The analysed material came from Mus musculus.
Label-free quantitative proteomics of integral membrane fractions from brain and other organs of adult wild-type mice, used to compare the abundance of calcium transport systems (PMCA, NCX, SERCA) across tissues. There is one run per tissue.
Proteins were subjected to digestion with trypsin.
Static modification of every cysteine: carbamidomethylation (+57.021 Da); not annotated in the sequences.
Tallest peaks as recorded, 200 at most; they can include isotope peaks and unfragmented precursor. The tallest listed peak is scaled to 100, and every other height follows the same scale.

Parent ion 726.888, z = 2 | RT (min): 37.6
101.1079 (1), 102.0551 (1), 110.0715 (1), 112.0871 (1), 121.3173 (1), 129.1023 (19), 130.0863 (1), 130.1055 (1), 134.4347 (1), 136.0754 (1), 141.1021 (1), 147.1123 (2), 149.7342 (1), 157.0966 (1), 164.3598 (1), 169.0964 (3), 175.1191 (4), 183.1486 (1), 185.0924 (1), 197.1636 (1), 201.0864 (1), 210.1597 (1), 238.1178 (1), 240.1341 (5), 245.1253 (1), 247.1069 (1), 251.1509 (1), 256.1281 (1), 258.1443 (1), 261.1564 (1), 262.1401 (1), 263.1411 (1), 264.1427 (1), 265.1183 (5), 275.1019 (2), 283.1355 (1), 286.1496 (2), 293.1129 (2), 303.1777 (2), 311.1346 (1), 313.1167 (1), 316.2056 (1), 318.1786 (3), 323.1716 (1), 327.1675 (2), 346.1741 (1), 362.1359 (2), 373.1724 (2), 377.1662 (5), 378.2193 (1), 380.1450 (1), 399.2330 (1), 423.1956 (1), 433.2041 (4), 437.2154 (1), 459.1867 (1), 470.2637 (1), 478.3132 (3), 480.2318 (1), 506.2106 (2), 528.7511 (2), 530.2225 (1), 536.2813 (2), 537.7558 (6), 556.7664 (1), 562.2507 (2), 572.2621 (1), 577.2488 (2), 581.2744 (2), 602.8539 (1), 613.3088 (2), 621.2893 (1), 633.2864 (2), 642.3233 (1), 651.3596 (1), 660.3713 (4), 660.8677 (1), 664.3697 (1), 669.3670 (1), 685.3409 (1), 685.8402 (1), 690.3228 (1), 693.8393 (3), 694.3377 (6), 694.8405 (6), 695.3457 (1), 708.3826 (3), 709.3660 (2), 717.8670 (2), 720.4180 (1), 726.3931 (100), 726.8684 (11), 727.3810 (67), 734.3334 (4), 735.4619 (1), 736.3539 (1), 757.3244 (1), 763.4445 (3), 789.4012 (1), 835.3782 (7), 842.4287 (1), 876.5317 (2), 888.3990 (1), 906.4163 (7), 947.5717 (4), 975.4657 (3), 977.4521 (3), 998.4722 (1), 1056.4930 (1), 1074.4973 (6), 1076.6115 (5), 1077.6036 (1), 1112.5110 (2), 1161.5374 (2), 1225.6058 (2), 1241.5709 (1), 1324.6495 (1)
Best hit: KVLHGEVIAEKDD (99%)
PTMs: none
Elemental formula: C63H105N17O22
Theoretical neutral mass: 1451.7620 Da
Explained intensity: 12%
Cleavages seen: 10 of 12
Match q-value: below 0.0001
Protein match: Very-long-chain (3R)-3-hydroxyacyl-CoA dehydratase 1 (Hacd1, Q9QY80)
Protein positions: 269-281
Neutral mass: 1451.761 Da
Order not fixed by the main ion series: K1-V2, G5-E6
Annotated peaks:
- a1, 101.11
- imm(E), 102.06
- imm(H), 110.07
- b2-H2O, 210.16
- internal EKD, 373.17
- y3, 377.17
- internal LHGE, 437.22
- b4, 478.31
- y4, 506.21
- y10^2, 556.77
- y5, 577.25
- b11^2, 602.85
- y11^2, 613.31
- b12-H2O^2, 651.36
- b12^2, 660.37
- b12^2 13C, 660.87
- b6, 664.37
- y6, 690.32
- b7, 763.44
- y7, 789.40
- b8, 876.53
- b9, 947.57
- y9, 975.47
- b10, 1076.61
- y10, 1112.51
- y11, 1225.61